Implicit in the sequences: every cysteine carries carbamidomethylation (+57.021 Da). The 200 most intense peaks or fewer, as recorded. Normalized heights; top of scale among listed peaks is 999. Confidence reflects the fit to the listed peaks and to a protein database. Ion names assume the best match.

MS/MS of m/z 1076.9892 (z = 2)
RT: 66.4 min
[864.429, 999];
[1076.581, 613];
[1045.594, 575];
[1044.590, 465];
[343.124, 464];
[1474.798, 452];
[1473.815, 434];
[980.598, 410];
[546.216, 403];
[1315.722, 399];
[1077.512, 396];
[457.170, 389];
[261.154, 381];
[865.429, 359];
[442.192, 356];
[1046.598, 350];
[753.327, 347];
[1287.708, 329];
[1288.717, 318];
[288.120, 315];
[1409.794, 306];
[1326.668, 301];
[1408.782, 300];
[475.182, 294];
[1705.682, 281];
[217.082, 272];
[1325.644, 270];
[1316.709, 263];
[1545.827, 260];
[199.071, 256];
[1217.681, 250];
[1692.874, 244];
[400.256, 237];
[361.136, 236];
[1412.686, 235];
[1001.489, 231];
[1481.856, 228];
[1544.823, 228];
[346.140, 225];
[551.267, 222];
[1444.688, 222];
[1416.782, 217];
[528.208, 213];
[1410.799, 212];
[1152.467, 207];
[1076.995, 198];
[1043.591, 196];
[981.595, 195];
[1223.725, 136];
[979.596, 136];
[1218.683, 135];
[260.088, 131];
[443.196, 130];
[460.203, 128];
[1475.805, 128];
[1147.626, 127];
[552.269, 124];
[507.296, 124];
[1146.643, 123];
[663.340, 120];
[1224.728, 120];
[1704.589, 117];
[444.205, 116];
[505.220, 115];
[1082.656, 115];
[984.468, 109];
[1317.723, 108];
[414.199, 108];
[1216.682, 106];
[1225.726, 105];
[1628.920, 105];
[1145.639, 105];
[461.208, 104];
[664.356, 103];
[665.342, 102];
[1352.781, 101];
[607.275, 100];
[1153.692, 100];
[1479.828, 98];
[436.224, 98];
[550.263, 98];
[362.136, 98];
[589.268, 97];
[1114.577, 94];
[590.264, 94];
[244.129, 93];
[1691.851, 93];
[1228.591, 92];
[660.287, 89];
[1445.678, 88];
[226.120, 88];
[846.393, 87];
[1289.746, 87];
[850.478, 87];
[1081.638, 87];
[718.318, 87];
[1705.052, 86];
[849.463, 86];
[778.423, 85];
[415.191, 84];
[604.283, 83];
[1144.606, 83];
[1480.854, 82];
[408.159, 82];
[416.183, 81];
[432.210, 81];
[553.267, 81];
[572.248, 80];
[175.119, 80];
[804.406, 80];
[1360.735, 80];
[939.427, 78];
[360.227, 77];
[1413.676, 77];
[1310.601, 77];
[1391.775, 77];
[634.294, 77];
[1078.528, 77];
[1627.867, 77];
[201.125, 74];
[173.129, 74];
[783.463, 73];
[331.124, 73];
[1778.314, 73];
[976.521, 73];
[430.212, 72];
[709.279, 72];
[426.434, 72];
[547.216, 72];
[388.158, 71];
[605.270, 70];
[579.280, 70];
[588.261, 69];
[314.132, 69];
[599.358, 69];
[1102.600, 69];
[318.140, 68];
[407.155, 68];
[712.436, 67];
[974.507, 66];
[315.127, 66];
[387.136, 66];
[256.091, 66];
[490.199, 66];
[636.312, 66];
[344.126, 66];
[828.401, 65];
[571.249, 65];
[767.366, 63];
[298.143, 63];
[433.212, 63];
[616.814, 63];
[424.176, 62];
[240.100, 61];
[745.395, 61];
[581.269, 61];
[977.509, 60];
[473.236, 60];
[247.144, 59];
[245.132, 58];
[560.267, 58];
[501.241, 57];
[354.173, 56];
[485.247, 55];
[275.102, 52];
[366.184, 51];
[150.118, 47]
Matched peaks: 261.154 = y2 +NK; 360.227 = y3 +V; 507.296 = y4 +F; 767.366 = y6 +ME; 864.429 = y7 +P; 1001.489 = y8 +H; 1114.577 = y9 +L; 1228.591 = y10 +N; 665.342 = y11 2+ +T; 1444.688 = y12 +D; 346.140 = b3 +(-17.03)-QFS; 475.182 = b4 +E; 546.216 = b5 +A; 709.279 = b6 +Y; 1152.467 = b10; 244.129 = y2-NH3; 984.468 = y8-NH3; 939.427 = y16-NH3 2+; 457.170 = b4-H2O; 528.208 = b5-H2O; 318.140 = a3; 288.120 = int SEA; 331.124 = int DTN; 408.159 = int MEF; 604.283 = int PMEFV; 547.216 = b5 isotope; 865.429 = y7 isotope
Ranked matches:
#1 (-17.03)-QFSEAYDTNLHPMEFVNK (prob. 0.99)
Modified residues: cyclisation to pyroglutamate on the N-terminus; Molecular formula: C97H137N23O31S; Precursor error: +3.1 ppm; Explained intensity: 22%; Backbone bonds with an ion: 13 of 17; Observed mass: 2151.964 Da; Order not shown by the fragments: Q1-S3, M13-E14, N17-K18

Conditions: Derived from Drosophila melanogaster. Sample details: material: flight muscle. Digested with trypsin. The instrument was Q Exactive HF, and the fragmentation method was HCD.